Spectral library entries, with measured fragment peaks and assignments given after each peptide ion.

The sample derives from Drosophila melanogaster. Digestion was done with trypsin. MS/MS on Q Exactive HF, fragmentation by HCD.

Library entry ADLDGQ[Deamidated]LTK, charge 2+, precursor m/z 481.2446
86.097	100% <immonium L/I>
662.337	68% <y6>
547.309	46% <y5>
775.422	36% <y7>
141.066	36%
187.072	35% <b2>
159.077	30% <a2>
201.124	21% <internal DL-CO>
248.161	20% <y2>
361.245	17% <y3>
110.072	14%
70.066	14%
147.114	14% <y1>
129.103	13% <y1-H2O>
430.231	13%
136.076	13%
890.449	12% <y8>
72.081	11%
254.150	9%
302.099	9% <internal DGQ[Deamidated]>
303.493	9%
415.183	8% <b4>
84.082	8% <immonium K-NH3>
229.118	8% <internal DL>
175.086	7%
218.277	6%
297.156	6%
498.221	6%
300.157	6% <b3>
130.087	6% <y1-NH3>
115.087	6%
105.066	6%
661.358	5%
175.120	5%
215.139	5% <internal LT>
644.330	5% <y6-H2O>
120.081	5%
543.319	5%
216.097	5%
164.726	4%
388.212	4% <y7++>
230.149	4% <y2-H2O>
397.174	4% <b4-H2O>
108.744	4%
181.061	4%
74.061	4% <immonium T>
490.289	4% <y4>
204.134	4%
183.114	4%
101.072	3%
605.139	3%
157.134	3%
421.723	3%
77.115	3%
173.130	3%
150.988	3%
350.632	3%
142.786	3%
197.128	3% <internal LT-H2O>
90.391	2%
280.200	2%
88.040	2% <immonium D>
Estimated probability: 99%

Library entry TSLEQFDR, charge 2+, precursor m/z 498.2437
86.097	100% <immonium L/I>
694.317	46% <y5>
72.082	36%
565.275	36% <y4>
185.166	31%
807.404	27% <y6>
70.066	26%
161.093	26% <a2>
782.414	23%
175.120	21% <y1>
74.061	21% <a1>
189.087	18% <b2>
303.461	18%
303.506	18%
110.072	16%
198.149	16%
284.162	16% <b3-H2O>
437.220	14% <y3>
173.129	13% <internal SL-CO>
147.113	12%
129.103	12%
120.081	12% <immonium F>
136.076	11%
676.316	10%
623.287	10%
894.420	10%
201.124	9% <internal SL>
84.045	9% <immonium E-H2O>
84.082	9%
215.139	9%
783.405	8%
262.151	8%
102.056	8% <immonium E>
808.397	8%
657.354	8%
88.040	7% <immonium D>
258.146	7%
101.072	7% <immonium Q>
559.287	7%
142.026	7%
171.077	7% <b2-H2O>
187.108	6%
130.087	6%
101.518	6%
102.092	6%
129.066	6%
171.150	6%
108.740	5%
116.072	5%
438.232	5%
181.287	5%
96.320	5%
112.946	5%
127.490	4%
115.269	4%
Estimated probability: 99%